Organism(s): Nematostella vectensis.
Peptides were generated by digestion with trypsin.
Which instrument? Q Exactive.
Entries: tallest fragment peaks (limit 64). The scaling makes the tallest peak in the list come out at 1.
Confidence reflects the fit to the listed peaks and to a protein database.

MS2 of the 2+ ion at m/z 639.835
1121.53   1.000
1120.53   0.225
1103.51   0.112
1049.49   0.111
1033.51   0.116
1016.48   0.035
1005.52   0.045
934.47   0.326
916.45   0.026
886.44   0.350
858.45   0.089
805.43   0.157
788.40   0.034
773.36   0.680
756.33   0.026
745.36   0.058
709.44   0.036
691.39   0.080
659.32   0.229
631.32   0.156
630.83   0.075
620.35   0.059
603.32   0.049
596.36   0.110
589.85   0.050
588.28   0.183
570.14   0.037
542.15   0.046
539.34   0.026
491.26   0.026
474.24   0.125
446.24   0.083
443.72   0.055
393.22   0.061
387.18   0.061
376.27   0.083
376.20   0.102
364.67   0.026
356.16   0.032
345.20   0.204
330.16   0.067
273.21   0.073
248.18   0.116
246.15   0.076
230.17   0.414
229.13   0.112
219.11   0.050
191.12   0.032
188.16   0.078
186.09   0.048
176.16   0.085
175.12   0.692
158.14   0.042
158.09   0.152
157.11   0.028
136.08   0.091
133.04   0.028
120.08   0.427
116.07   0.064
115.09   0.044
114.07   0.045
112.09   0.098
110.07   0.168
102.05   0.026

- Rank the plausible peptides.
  {"(+229.16)-DENANLFAR": "very strong, 99%"}

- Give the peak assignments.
  175.12  y1 +R
246.15  y2 +A
393.22  y3 +F
620.35  y5 +NL
691.39  y6 +A
805.43  y7 +N
934.47  y8 +E
345.20  b1 +(+229.16)-D
474.24  b2 +E
588.28  b3 +N
659.32  b4 +A
773.36  b5 +N
886.44  b6 +L
1033.51  b7 +F
157.11  y1-H2O
158.09  y1-NH3
229.13  y2-NH3
376.20  y3-NH3
603.32  y5-NH3
788.40  y7-NH3
916.45  y8-H2O
756.33  b5-NH3
1016.48  b7-NH3
446.24  a2
745.36  a5
858.45  a6
1005.52  a7
630.83  p-H2O++
631.32  p-NH3++
186.09  internal NA
191.12  internal FA-CO
219.11  internal FA
102.05  E immonium
112.09  R-NH3 immonium
120.08  F immonium
230.17  whole tag

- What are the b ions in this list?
  b1, b2, b3, b4, b5, b6 and b7.

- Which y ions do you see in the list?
  y1, y2, y3, y5, y6, y7 and y8.

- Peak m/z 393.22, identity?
  mz=393.22; ion=y3; description=the last 3 residues (FAR), charge 1+

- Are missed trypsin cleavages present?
  The peptide contains none.